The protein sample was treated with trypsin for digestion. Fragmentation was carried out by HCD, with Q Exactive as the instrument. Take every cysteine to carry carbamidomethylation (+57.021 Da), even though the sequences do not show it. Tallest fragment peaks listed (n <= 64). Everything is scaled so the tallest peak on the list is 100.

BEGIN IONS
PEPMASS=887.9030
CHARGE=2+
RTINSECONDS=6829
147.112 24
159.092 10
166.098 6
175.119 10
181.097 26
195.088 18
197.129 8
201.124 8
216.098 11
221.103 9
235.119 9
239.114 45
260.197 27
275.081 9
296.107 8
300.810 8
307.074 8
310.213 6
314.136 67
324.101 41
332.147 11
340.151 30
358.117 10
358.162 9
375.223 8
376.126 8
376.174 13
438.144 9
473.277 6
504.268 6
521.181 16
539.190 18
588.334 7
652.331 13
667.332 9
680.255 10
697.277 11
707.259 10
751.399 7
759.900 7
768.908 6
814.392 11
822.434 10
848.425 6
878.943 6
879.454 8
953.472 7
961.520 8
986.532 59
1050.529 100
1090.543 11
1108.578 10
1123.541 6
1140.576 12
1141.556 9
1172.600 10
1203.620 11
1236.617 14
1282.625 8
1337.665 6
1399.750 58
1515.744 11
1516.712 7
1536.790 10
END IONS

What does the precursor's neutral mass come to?
A neutral mass of 1773.791 Da follows from (m/z − 1.00728) × 2.

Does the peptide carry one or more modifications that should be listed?
Yes. Mods: oxidation on M11.

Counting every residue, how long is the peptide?
The peptide is 15 residues long.

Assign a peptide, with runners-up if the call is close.
#1 YCNTWPMAVSM(ox)LASK 99%

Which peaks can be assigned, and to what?
147.112 [y1]; 159.092 [immonium W]; 296.107 [a2]; 324.101 [b2]; 358.117 [internal CNT-18]; 376.126 [internal CNT]; 438.144 [b3]; 521.181 [b4-18]; 539.190 [b4]; 588.334 [y6-64]; 652.331 [y6]; 707.259 [b5-18]; 751.399 [y7]; 822.434 [y8]; 953.472 [y9]; 986.532 [y10-64]; 1050.529 [y10]; 1236.617 [y11]; 1337.665 [y12]

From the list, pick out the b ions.
b2, b3 and b4.

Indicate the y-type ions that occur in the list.
y1, y6, y7, y8, y9, y10, y11 and y12.